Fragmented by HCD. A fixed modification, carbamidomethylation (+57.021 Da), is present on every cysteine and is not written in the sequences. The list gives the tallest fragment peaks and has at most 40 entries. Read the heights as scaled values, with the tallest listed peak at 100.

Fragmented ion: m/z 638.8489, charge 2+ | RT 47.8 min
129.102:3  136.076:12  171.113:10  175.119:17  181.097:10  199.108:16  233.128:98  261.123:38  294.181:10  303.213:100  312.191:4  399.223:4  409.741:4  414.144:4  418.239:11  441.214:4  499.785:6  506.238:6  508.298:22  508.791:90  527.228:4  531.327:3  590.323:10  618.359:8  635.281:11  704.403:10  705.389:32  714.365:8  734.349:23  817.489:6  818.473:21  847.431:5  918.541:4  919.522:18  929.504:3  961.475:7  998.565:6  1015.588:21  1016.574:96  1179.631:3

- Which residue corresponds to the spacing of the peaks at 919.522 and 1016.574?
  The residue mass of proline (P) is 97.053, which matches the gap of 97.052.

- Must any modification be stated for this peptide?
  Yes - deamidation on N9.

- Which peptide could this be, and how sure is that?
  PYPTISSIN[Deamidated]KR 0.99

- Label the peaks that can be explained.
  175.119 → y1 +R
303.213 → y2 +K
418.239 → y3 +N[Deamidated]
531.327 → y4 +I
618.359 → y5 +S
705.389 → y6 +S
818.473 → y7 +I
409.741 → y7++
919.522 → y8 +T
1016.574 → y9 +P
508.791 → y9++
1179.631 → y10 +Y
590.323 → y10++
261.123 → b2 +PY
998.565 → y9-H2O
499.785 → y9-H2O++
441.214 → b4-H2O
233.128 → a2
171.113 → int PT-CO
181.097 → int PT-H2O
199.108 → int PT
294.181 → int PTI-H2O
312.191 → int PTI
399.223 → int PTIS
136.076 → imm(Y)

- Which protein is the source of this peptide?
  Maleylacetoacetate isomerase (GSTZ1, O43708), residues 182 to 192.

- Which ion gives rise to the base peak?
  For m/z 303.213, the assignment is y2: the last 2 residues (KR), charge 1+.

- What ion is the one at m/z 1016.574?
  m/z 1016.574 is due to y9, that is, the last 9 residues (PTISSINKR), charge 1+.